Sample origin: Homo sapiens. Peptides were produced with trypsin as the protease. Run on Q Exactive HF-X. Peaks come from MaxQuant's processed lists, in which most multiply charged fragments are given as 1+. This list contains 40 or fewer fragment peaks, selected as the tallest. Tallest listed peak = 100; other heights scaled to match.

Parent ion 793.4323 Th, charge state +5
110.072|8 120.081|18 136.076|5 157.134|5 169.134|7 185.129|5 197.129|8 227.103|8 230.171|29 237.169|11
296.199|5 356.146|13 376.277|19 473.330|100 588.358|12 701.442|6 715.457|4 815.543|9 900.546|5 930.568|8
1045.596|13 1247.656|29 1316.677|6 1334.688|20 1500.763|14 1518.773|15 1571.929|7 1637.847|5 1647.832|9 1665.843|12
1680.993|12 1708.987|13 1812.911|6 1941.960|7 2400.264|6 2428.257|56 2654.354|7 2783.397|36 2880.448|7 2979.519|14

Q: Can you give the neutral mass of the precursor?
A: 3962.125 Da. Working: subtract the proton mass 1.00728 from the m/z, then multiply by 5.

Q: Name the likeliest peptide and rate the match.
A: {"[+229.1629]-K[+229.1629]LDDDSDSPSFFEEK[+229.1629]PEEPVVLALDPK[+229.1629]": "99%"}

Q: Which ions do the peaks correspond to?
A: [(376.277, "y1"), (473.330, "y2"), (237.169, "y2++"), (588.358, "y3"), (701.442, "y4"), (815.543, "b3"), (930.568, "b4"), (1045.596, "b5"), (1247.656, "b7"), (1334.688, "b8"), (1518.773, "b10"), (1665.843, "b11"), (1812.911, "b12"), (1941.960, "b13"), (2428.257, "b15"), (2654.354, "b17"), (2783.397, "b18"), (2880.448, "b19"), (2979.519, "b20"), (1316.677, "b8-H2O"), (1500.763, "b10-H2O"), (1647.832, "b11-H2O"), (1637.847, "a11"), (2400.264, "a15"), (157.134, "LA-CO internal"), (169.134, "PV-CO internal"), (185.129, "LA internal"), (197.129, "PV internal"), (227.103, "PE internal"), (296.199, "PVV internal"), (356.146, "PEE internal"), (120.081, "imm(F)"), (230.171, "tag ion")]

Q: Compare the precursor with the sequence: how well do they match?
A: Calculated m/z 793.4318 implies an error of +0.7 ppm.

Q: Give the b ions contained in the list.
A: b3, b4, b5, b7, b8, b10, b11, b12, b13, b15, b17, b18, b19 and b20.

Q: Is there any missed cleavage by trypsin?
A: 1, located after K1.

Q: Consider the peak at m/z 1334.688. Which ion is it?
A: The identity of the m/z 1334.688 peak is b8: the first 8 residues (KLDDDSDS), charge 1+.